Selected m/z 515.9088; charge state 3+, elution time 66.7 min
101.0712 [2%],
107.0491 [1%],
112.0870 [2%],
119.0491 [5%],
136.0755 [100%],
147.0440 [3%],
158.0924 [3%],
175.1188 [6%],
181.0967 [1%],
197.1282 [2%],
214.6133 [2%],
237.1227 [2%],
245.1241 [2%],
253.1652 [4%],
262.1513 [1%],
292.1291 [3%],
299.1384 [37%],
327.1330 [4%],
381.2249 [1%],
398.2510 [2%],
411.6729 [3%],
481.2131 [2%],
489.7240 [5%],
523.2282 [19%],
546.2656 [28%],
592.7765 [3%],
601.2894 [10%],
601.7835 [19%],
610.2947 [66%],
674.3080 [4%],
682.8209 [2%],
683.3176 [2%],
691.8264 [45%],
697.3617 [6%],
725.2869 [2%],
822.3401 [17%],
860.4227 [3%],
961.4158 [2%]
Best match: YYQLRPSDTC(+57.02)SR, probability 0.99
Modified residues: carbamidomethylation on C10; Theoretical neutral mass: 1544.7042 Da; Error: +0.3 ppm; Explained intensity: 91%; Cleavages seen: 9 of 11; Protein: Sushi domain-containing protein (M1TA67); Residues: 171-182; Taxon: Stylophora pistillata; Observed mass: 1544.705 Da
Explained peaks: 101.0712: imm Q, 112.0870: imm R-NH3, 136.0755: imm Y, 158.0924: y1-NH3, 175.1188: y1, 245.1241: y2-NH3, 262.1513: y2, 292.1291: internal-YQ, 299.1384: a2, 327.1330: b2, 398.2510: internal-QLR, 411.6729: y7 2+, 481.2131: y8-NH3 2+, 489.7240: y8 2+, 523.2282: y4, 546.2656: y9 2+, 601.2894: y10-H2O 2+, 601.7835: y10-NH3 2+, 610.2947: y10 2+, 682.8209: y11-H2O 2+, 683.3176: y11-NH3 2+, 691.8264: y11 2+, 725.2869: y6, 822.3401: y7, 961.4158: y8-NH3

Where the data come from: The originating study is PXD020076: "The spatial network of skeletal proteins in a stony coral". Organism(s): Stylophora pistillata. Conditions of this sample: material: skeleton (cleaned skeletal powder); treatment: BS3 cross-linking; extract: EDTA-soluble skeletal organic matrix. The enzyme used for digestion was trypsin. What were the spectra measured on? Q Exactive HF.